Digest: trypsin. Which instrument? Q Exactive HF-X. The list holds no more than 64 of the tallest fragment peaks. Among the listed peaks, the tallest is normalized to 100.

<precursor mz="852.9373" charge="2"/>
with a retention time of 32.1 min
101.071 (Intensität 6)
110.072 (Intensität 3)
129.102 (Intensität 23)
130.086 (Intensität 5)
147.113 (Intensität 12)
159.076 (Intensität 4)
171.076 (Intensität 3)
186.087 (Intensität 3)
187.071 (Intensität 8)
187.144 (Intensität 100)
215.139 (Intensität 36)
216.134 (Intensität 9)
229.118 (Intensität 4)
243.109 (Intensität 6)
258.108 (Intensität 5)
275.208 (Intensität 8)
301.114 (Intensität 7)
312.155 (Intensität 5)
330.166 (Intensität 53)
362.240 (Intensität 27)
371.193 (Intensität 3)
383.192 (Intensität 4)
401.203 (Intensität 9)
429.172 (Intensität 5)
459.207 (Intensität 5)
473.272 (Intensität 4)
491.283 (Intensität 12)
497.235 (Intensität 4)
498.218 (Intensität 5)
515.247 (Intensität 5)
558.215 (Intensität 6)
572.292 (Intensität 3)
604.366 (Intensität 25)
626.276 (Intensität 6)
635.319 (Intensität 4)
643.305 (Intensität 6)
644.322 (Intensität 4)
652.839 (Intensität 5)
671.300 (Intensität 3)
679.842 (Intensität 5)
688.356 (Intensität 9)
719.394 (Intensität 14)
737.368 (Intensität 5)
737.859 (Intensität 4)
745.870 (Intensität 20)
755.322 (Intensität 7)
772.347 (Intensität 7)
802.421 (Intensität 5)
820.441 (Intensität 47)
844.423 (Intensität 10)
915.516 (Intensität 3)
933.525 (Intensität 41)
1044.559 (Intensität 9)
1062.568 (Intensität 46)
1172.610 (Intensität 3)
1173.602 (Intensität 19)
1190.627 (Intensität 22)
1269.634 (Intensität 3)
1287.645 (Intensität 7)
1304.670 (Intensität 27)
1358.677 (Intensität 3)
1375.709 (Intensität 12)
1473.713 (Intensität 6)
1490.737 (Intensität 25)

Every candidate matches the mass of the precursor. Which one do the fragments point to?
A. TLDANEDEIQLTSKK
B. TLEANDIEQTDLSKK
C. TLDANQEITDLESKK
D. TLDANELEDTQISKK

TLDANQEITDLESKK, choice C.

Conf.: confident, 99%
Assignments: imm Q at 101.07; y1-H2O at 129.10; y1-NH3 at 130.09; y1 at 147.11; DA-CO internal at 159.08; AN internal at 186.09; DA internal at 187.07; a2 at 187.14; b2 at 215.14; SK internal at 216.13; LD internal at 229.12; NQ internal at 243.11; QE internal at 258.11; y2 at 275.21; DAN internal at 301.11; b3-H2O at 312.16; b3 at 330.17; y3 at 362.24; QEI internal at 371.19; b4-H2O at 383.19; b4 at 401.20; DANQ internal at 429.17; EITD internal at 459.21; y4-H2O at 473.27; y4 at 491.28; b5-H2O at 497.24; b5-NH3 at 498.22; b5 at 515.25; y5 at 604.37; b6-NH3 at 626.28; b6 at 643.31; y11-NH3(2+) at 644.32; y11(2+) at 652.84; y12-NH3(2+) at 679.84; y12(2+) at 688.36; y6 at 719.39; y13(2+) at 745.87; b7-NH3 at 755.32; b7 at 772.35; y7 at 820.44; precursor-NH3(2+) at 844.42; y8-H2O at 915.52; y8 at 933.53; y9-H2O at 1044.56; y9 at 1062.57; y10-H2O at 1172.61; y10-NH3 at 1173.60; y10 at 1190.63; y11-NH3 at 1287.65; y11 at 1304.67; y12-NH3 at 1358.68; y12 at 1375.71; y13-NH3 at 1473.71; y13 at 1490.74